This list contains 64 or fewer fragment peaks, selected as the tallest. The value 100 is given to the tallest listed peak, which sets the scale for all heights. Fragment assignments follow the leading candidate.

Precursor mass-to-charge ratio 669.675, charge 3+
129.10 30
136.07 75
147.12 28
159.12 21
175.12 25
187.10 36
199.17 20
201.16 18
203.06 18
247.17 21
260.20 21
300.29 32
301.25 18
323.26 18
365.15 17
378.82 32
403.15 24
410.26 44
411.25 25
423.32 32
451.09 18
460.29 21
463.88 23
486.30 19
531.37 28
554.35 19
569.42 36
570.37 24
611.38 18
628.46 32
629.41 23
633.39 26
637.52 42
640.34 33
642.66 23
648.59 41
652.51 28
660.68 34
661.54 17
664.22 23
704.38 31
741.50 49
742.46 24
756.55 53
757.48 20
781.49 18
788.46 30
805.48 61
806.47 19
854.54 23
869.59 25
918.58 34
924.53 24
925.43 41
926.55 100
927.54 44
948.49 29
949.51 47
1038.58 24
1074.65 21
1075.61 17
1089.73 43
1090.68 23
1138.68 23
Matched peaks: 136.07 -> Y immonium; 175.12 -> y1 or y3²⁺; 378.82 -> b6²⁺; 463.88 -> b8²⁺; 486.30 -> y4; 611.38 -> b5-NH3; 628.46 -> b5; 633.39 -> y5; 652.51 -> b11²⁺; 704.38 -> y6; 756.55 -> b6; 757.48 -> b6 13C; 788.46 -> y7-NH3; 805.48 -> y7; 806.47 -> y7 13C; 869.59 -> b7 or y15²⁺; 918.58 -> y8; 926.55 -> b8; 927.54 -> b8 13C; 1089.73 -> b9; 1090.68 -> b9 13C; 1138.68 -> y10
Match: LRTEQQLGYLTAM(ox)HSSR
Match confidence: 99%
Runners-up: none
Modified residues: oxidation on M13
Calculated mass: 2006.0004 Da
Protein match: Rhoptry metalloprotease toxolysin TLN1 (TLN1, S8G9G0)
Location: 1472-1488
Organism: Toxoplasma gondii
Neutral mass: 2006.003 Da
Stretches of unproven order: L1-Q5, H14-R17

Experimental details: The biological material was derived from Toxoplasma gondii. Protease for the digest: trypsin. Instrument | Orbitrap Eclipse. The fragment scans are low resolution (about ±0.5 m/z).